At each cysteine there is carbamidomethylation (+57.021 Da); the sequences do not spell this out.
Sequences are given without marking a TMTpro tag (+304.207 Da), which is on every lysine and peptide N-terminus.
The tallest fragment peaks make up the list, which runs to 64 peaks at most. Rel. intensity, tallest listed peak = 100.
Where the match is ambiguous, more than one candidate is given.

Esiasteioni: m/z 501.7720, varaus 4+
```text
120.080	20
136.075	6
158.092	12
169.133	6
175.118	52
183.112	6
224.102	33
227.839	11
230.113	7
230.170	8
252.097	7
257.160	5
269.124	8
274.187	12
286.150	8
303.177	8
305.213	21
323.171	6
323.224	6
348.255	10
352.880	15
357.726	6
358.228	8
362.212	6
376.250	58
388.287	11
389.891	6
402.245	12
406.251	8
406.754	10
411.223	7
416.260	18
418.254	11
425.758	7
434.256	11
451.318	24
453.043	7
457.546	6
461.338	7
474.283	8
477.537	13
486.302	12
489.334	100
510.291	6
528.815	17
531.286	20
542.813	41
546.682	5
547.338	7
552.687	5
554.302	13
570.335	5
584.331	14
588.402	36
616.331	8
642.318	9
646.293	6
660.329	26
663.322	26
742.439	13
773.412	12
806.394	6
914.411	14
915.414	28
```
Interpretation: ELFRPHM(+15.99)IEDIQR - 99%
PTMs: oxidation on M7
Chemical formula: C82[13C]7H143N23[15N]2O25S
Calculated mass: 2003.0583 Da
Mass error: +0.3 ppm
Cleavages seen: 11 of 12
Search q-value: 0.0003
Protein match: Caspase-9 (CASP9, P55211)
Species: Homo sapiens
Order not fixed by the main ion series: F3-R4
Fragment matches:
imm F: 120.080
y1-17: 158.092
y1: 175.118
y2-17: 286.150
y2: 303.177
intact tag: 305.213
b6^3: 362.212
b7^3: 411.223
y3: 416.260
b4^2: 425.758
b1: 434.256
b5^2: 474.283
y4: 531.286
b6^2: 542.813
b2: 547.338
b7^2: 616.331
y5-18: 642.318
y5: 660.329
y6: 773.412

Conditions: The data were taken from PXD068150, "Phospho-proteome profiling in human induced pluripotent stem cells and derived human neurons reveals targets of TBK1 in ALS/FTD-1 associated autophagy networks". This sample is of Homo sapiens origin. Experimental condition: method: TMTpro 18-plex, Orbitrap HCD MS2. Peptides were generated by digestion with trypsin. Ions fragmented via HCD.